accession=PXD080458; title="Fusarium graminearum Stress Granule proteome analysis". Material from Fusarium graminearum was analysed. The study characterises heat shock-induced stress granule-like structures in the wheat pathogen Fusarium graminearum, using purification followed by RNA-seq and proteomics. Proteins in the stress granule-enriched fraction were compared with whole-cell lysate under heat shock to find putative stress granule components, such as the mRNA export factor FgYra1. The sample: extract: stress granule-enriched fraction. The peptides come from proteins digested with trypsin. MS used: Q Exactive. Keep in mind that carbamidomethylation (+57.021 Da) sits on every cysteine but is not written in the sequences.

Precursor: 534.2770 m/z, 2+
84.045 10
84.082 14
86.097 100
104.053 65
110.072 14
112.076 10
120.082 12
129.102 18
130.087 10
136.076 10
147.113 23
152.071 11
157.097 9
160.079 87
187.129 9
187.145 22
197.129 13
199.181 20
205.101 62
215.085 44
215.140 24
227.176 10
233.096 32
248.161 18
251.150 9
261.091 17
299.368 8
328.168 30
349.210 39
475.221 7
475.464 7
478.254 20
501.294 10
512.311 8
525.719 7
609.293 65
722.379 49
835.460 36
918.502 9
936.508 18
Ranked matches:
* MTLIMETTK [99%]
Calculated monoisotopic mass: 1066.5403 Da
Error: -0.8 ppm
Intensity explained: 79%
Bonds covered: 8 of 8
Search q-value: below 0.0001
Species: Gibberella zeae
Order taken from the database: none
Peak annotations: [(84.05, "imm E-H2O"), (84.08, "imm K-NH3"), (86.10, "imm L/I"), (104.05, "imm M"), (129.10, "y1-H2O"), (130.09, "y1-NH3"), (147.11, "y1"), (187.15, "TL-CO internal"), (197.13, "TL-H2O internal"), (199.18, "LI-CO internal"), (205.10, "a2"), (215.09, "b2-H2O"), (215.14, "TL internal"), (227.18, "LI internal"), (233.10, "b2"), (248.16, "y2"), (261.09, "ME internal"), (328.17, "b3-H2O"), (349.21, "y3"), (475.22, "IMET internal"), (478.25, "y4"), (609.29, "y5"), (722.38, "y6"), (835.46, "y7"), (918.50, "y8-H2O"), (936.51, "y8")]